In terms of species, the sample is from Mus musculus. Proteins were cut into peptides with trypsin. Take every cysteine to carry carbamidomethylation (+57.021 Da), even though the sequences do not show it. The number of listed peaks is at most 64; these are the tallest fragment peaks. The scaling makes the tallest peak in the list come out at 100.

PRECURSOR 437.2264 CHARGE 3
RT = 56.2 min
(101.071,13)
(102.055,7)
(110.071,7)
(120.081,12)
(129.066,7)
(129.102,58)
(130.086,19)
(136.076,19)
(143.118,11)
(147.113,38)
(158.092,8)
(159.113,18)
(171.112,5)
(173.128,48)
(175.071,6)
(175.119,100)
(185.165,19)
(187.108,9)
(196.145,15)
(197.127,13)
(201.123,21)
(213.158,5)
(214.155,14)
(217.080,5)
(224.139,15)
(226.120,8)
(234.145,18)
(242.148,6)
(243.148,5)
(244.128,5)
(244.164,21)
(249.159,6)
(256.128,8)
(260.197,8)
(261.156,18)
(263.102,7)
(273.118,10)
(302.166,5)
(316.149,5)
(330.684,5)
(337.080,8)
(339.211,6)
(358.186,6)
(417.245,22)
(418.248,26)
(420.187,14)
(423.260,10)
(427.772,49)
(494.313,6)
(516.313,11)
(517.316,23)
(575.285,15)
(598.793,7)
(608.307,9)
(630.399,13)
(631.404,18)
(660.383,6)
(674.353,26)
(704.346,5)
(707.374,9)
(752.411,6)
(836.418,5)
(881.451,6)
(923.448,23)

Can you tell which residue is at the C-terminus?
K, that is, lysine.

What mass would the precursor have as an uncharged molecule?
It comes to 1308.657 Da, via (m/z − 1.00728) × 3.

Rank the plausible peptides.
ISSVSEVMKDSK (confidence 99%)

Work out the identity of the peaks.
102.055  imm E
129.102  y1-H2O
130.086  y1-NH3
147.113  y1
173.128  a2
201.123  b2
234.145  y2
316.149  internal VSE
598.793  y11^2
608.307  y5
707.374  y6
836.418  y7
923.448  y8

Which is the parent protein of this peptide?
MICOS complex subunit Mic60 (Immt, Q8CAQ8), residues 111 to 122.

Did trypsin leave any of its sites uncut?
1 altogether: after K9.

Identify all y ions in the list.
y1, y2, y5, y6, y7, y8 and y11.

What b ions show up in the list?
b2.